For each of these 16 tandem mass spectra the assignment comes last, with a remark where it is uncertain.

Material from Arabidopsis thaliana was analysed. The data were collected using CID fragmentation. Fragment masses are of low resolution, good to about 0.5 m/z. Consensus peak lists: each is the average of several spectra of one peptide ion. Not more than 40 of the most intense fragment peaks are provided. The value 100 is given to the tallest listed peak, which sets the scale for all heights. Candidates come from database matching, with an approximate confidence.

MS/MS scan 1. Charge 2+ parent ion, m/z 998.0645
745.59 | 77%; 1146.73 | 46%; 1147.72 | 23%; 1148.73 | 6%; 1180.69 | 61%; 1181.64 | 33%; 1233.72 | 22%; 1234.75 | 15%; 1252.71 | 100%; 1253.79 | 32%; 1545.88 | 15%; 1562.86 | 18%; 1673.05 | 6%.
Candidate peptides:
* (+304.21)-QVTTDTTEAPPVK(+304.21) (confidence 90%)
Protein: Ferredoxin--NADP reductase, leaf isozyme 1, chloroplastic (LFNR1, Q9FKW6); Position in protein: 49-61; Organism: Arabidopsis thaliana
Annotation: 1146.73 y(8), 1147.72 y(8) isotope, 1180.69 b(8), 1181.64 b(8) isotope, 1233.72 b(9)-H2O, 1545.88 y(12)-NH3, 1562.86 y(12)

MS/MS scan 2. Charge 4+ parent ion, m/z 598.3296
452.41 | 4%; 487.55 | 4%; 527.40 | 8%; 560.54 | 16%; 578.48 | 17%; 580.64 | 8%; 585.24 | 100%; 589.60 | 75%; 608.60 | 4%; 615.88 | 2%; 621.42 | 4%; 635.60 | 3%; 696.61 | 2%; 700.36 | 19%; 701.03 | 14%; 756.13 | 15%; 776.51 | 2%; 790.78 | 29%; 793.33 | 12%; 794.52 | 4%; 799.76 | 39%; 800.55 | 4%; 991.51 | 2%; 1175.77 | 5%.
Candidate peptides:
* (+304.21)-EGSTNPTFLYFAHGLK(+304.21) (confidence 90%)
Protein: Translationally-controlled tumor protein 1 (TCTP1, P31265); Position in protein: 149-164; Organism: Arabidopsis thaliana
Annotation: 578.48 b(3), 621.42 y(3), 700.36 y(9)²⁺, 790.78 y(11)-H2O²⁺ or y(11)-NH3²⁺, 793.33 b(5), 794.52 b(5) isotope, 799.76 y(11)²⁺, 991.51 b(7)

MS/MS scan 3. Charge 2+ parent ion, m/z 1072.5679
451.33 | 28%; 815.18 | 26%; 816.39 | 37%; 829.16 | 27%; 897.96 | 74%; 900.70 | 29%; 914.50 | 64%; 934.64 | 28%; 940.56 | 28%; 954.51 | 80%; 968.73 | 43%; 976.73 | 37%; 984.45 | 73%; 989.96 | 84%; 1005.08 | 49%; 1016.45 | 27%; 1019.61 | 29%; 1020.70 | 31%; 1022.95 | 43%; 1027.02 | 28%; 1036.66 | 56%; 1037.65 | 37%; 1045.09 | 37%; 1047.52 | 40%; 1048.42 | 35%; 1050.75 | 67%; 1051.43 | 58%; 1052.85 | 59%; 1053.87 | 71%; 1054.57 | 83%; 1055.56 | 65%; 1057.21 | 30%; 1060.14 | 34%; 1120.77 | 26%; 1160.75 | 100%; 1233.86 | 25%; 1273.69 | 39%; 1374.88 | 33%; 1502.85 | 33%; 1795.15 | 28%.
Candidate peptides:
* (+304.21)-AMLQDIAILTGAEYLAM(+15.99) (confidence 90%)
Protein: Chaperonin 60 subunit alpha 1, chloroplastic (CPN60A1, P21238); Position in protein: 331-347; Organism: Arabidopsis thaliana
Annotation: 976.73 b(6), 984.45 y(9), 1019.61 a(7), 1047.52 b(7), 1160.75 b(8), 1273.69 b(9), 1374.88 b(10), 1502.85 b(12), 1795.15 b(14)

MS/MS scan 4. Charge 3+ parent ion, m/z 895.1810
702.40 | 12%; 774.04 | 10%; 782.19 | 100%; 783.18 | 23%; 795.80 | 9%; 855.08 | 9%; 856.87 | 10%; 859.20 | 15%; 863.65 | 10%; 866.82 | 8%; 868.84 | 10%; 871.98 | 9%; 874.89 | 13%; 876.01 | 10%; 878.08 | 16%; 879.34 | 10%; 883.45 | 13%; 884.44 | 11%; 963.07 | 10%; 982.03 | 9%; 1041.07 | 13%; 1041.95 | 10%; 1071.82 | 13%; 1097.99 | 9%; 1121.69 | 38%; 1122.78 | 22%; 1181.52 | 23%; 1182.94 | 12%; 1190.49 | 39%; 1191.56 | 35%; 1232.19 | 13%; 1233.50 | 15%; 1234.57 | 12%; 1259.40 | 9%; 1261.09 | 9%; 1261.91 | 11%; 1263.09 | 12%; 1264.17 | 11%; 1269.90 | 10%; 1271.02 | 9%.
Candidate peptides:
* (+304.21)-GQIVGIHQRPGDLGLNIC(+57.02)K(+304.21) (confidence 90%)
Protein: Putative elongation factor TypA-like SVR3, chloroplastic (SVR3, F4K410); Position in protein: 598-616; Organism: Arabidopsis thaliana
Annotation: 702.40 b(4), 774.04 y(11)²⁺, 782.19 b(12)²⁺, 866.82 b(14)²⁺, 963.07 y(14)²⁺, 1041.07 y(16)²⁺, 1097.99 y(17)²⁺, 1121.69 y(7), 1122.78 y(7) isotope

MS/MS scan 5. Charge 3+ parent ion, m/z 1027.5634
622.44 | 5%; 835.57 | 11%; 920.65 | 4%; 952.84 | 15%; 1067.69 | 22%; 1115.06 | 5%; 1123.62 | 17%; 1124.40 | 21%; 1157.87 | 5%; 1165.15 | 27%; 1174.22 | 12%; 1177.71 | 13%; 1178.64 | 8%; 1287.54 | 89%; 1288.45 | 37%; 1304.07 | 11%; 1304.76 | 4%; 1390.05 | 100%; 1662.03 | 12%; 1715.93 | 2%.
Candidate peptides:
* (+304.21)-LGC(+57.02)GQVEELIEEARDELTLIGK(+304.21) (confidence 90%)
Protein: Probable NADH dehydrogenase [ubiquinone] 1 alpha subcomplex subunit 5, mitochondrial (At5g52840, Q9FLX7); Position in protein: 81-102; Organism: Arabidopsis thaliana
Annotation: 835.57 y(5), 952.84 y(14)²⁺, 1123.62 b(17)²⁺, 1165.15 b(18)-H2O²⁺, 1174.22 b(18)²⁺, 1177.71 b(8), 1178.64 b(8) isotope, 1287.54 b(20)²⁺, 1304.07 y(20)²⁺, 1662.03 b(12), 1715.93 b(13)-NH3

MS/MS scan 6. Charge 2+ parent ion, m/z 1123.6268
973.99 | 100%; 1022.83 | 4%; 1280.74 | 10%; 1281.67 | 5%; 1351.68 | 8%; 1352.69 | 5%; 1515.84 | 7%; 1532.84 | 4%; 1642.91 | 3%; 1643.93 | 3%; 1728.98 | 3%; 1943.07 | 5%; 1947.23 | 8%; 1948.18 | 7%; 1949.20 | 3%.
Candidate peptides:
* (+304.21)-QVQC(+57.02)ISFIAYK(+304.21)PPS (confidence 90%)
Annotation: 973.99 b(11)²⁺, 1022.83 b(12)²⁺, 1280.74 b(8), 1281.67 b(8) isotope, 1351.68 b(9), 1352.69 b(9) isotope, 1947.23 b(11), 1948.18 b(11) isotope

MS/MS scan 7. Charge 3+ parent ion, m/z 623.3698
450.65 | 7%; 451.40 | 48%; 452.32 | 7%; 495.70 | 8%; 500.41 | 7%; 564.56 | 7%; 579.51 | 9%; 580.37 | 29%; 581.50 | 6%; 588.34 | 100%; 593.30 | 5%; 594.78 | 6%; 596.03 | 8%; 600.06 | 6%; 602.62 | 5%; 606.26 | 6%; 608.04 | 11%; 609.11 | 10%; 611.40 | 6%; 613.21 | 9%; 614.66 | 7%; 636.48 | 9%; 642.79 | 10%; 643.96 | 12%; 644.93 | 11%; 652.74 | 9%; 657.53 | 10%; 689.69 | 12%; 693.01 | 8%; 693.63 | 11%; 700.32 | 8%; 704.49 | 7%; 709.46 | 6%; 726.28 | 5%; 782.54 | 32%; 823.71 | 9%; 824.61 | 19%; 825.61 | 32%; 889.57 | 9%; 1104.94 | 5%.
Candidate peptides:
* (+304.21)-ADVVSITNALEK(+304.21) (confidence 99%)
Annotation: 451.40 y(1), 452.32 y(1) isotope, 579.51 b(9)-H2O²⁺, 580.37 y(2), 581.50 y(2) isotope, 588.34 b(9)²⁺, 689.69 y(10)²⁺, 693.63 y(3), 709.46 b(11)²⁺, 889.57 b(6)

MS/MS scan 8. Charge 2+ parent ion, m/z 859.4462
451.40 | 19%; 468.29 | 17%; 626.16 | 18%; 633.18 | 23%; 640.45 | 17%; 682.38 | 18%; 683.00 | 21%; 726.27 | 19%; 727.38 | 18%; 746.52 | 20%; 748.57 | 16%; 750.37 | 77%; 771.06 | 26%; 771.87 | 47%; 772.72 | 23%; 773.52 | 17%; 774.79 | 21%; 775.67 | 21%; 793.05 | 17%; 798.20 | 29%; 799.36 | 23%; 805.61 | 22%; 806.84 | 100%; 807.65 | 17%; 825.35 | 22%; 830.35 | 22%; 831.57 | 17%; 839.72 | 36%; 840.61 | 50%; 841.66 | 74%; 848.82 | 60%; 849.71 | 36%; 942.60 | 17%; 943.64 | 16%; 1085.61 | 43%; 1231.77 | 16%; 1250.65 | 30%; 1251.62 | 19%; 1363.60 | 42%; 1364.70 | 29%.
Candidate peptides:
* (+304.21)-YTAGQFIGGGGWLS (confidence 90%)
Protein: Pectinesterase/pectinesterase inhibitor 3 (PME3, O49006); Position in protein: 569-582; Organism: Arabidopsis thaliana
Annotation: 468.29 b(1), 633.18 y(7), 640.45 b(3), 746.52 y(8), 825.35 b(5), 1085.61 b(7), 1250.65 y(13), 1251.62 y(13) isotope

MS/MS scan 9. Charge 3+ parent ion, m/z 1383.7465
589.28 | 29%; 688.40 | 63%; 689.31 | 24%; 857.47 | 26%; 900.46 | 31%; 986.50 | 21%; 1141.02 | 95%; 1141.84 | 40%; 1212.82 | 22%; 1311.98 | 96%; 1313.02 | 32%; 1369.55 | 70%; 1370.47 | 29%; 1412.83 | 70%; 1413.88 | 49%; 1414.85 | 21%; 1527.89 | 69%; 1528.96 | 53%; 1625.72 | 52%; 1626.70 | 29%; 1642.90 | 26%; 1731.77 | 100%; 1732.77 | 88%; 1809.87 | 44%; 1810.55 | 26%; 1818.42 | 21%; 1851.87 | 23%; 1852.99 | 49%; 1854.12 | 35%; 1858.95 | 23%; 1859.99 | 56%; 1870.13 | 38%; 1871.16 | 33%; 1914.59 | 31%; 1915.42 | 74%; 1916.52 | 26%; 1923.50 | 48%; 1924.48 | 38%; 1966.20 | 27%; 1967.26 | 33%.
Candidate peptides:
* (+304.21)-QVGVPDMVVFLNK(+304.21)EDQVDDAELLELVELEVR (confidence 90%)
Protein: Elongation factor Tu, chloroplastic (TUFA, P17745); Position in protein: 192-222; Organism: Arabidopsis thaliana
Annotation: 589.28 b(3), 688.40 b(4), 689.31 b(4) isotope, 857.47 y(7), 900.46 b(6), 986.50 y(8), 1141.02 b(15)²⁺, 1212.82 y(10), 1311.98 b(18)²⁺, 1369.55 b(19)²⁺, 1412.83 y(12), 1413.88 y(12) isotope, 1527.89 y(13), 1528.96 y(13) isotope, 1625.72 y(25)²⁺, 1642.90 y(14), 1731.77 y(27)²⁺, 1809.87 y(29)²⁺, 1851.87 y(16)-H2O, 1858.95 y(30)²⁺, 1870.13 y(16), 1871.16 y(16) isotope

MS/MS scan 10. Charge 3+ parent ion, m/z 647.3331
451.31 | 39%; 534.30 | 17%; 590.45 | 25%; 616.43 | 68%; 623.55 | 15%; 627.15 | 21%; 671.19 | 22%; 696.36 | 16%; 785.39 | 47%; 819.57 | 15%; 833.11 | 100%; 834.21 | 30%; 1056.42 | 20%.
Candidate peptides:
* (+304.21)-MATYLASLNHEETR (confidence 90%)
Protein: Porphobilinogen deaminase, chloroplastic (HEMC, Q43316); Position in protein: 286-299; Organism: Arabidopsis thaliana
Annotation: 534.30 y(4), 590.45 b(3)-H2O, 671.19 y(5), 785.39 y(6), 833.11 b(12)²⁺, 1056.42 y(9)

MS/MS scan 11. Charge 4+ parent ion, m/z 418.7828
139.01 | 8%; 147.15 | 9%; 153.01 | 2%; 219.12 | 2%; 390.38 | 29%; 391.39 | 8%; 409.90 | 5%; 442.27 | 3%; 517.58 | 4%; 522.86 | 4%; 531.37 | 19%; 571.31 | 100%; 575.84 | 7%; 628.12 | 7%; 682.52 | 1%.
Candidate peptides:
* (+304.21)-LLPLRPGVAK(+304.21) (confidence 90%)
Protein: CBBY-like protein (CBBY, Q94K71); Position in protein: 173-182; Organism: Arabidopsis thaliana
Annotation: 390.38 a(1), 517.58 b(7)-H2O²⁺, 522.86 y(7)²⁺, 531.37 b(2), 571.31 y(8)²⁺, 575.84 b(8)²⁺, 628.12 y(9)²⁺

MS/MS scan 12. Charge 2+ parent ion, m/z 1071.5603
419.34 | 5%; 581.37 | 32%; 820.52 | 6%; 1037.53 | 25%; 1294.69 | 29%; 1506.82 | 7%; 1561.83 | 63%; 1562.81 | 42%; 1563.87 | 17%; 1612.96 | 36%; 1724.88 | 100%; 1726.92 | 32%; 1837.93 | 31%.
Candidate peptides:
* (+304.21)-IYGPITGVDYNDNQLR (confidence 90%)
Protein: Granule-bound starch synthase 1, chloroplastic/amyloplastic (GBSS1, Q9MAQ0); Position in protein: 183-198; Organism: Arabidopsis thaliana
Annotation: 581.37 b(2), 820.52 a(5), 1037.53 y(8), 1294.69 y(11), 1561.83 y(14), 1562.81 y(14) isotope, 1612.96 b(12), 1724.88 y(15), 1726.92 b(13), 1837.93 b(14)-NH3

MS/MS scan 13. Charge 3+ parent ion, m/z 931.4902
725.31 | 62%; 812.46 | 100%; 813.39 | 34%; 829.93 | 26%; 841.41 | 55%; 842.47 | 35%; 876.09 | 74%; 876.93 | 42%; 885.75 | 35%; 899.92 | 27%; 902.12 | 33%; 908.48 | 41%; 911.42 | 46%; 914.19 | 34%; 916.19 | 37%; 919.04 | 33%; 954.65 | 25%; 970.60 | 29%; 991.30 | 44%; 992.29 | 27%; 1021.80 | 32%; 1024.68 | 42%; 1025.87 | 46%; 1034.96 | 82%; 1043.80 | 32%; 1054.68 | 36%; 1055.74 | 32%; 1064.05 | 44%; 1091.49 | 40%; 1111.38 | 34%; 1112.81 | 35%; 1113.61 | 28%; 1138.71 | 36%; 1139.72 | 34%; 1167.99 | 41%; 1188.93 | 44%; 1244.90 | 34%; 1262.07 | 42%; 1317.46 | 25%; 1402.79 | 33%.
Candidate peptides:
* (+304.21)-IFEFLHSPDSGFSVISPENLPR (confidence 90%)
Annotation: 725.31 y(6), 812.46 y(7), 813.39 y(7) isotope, 841.41 b(4) or b(12)²⁺, 954.65 b(5), 991.30 b(15)²⁺, 1024.68 y(9), 1034.96 b(16)²⁺, 1091.49 b(6), 1111.38 y(10), 1402.79 y(13)

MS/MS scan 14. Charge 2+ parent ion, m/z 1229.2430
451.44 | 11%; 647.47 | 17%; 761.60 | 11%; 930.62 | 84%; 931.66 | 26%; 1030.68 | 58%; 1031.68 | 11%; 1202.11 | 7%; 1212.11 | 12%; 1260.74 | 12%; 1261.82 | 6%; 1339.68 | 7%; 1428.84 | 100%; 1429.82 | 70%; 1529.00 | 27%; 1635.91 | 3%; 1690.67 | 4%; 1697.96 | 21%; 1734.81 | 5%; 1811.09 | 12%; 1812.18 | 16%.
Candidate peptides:
* (+304.21)-QTLLGLVAPPELVEELK(+304.21) (confidence 90%)
Protein: Alpha-glucan water dikinase 1, chloroplastic (GWD1, Q9SAC6); Position in protein: 1160-1176; Organism: Arabidopsis thaliana
Annotation: 451.44 y(1), 647.47 b(3), 930.62 b(6), 931.66 b(6) isotope, 1260.74 y(8), 1261.82 y(8) isotope, 1339.68 y(9)-H2O, 1428.84 y(10), 1429.82 y(10) isotope, 1635.91 b(13), 1697.96 y(13), 1811.09 y(14), 1812.18 y(14) isotope

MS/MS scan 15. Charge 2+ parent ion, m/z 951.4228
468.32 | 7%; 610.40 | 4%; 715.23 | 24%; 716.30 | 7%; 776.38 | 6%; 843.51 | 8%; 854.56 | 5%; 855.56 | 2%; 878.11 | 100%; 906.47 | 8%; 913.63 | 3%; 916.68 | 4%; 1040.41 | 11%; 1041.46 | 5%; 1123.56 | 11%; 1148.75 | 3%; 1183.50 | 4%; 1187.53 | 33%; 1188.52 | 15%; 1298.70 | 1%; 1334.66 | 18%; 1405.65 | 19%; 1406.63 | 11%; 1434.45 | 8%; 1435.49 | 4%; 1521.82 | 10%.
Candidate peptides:
* (+304.21)-YAADEDAFFADYAE (confidence 99%)
Protein: L-ascorbate peroxidase 1, cytosolic (APX1, Q05431); Position in protein: 224-237; Organism: Arabidopsis thaliana
Annotation: 468.32 b(1), 610.40 b(3), 715.23 y(6), 716.30 y(6) isotope, 854.56 b(5), 855.56 b(5) isotope, 1040.41 b(7), 1041.46 b(7) isotope, 1187.53 b(8), 1188.52 b(8) isotope, 1334.66 b(9), 1405.65 b(10), 1406.63 b(10) isotope, 1434.45 y(13), 1435.49 y(13) isotope

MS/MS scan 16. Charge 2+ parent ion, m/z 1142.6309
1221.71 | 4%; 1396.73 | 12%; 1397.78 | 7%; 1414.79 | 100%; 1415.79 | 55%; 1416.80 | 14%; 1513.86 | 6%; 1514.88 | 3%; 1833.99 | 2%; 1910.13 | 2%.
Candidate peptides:
* (+304.21)-ATFFVPPGTGGGGGGTPAK(+304.21) (confidence 60%)
Annotation: 1396.73 y(14)-H2O, 1414.79 y(14), 1415.79 y(14) isotope, 1513.86 y(15), 1514.88 y(15) isotope, 1833.99 b(18)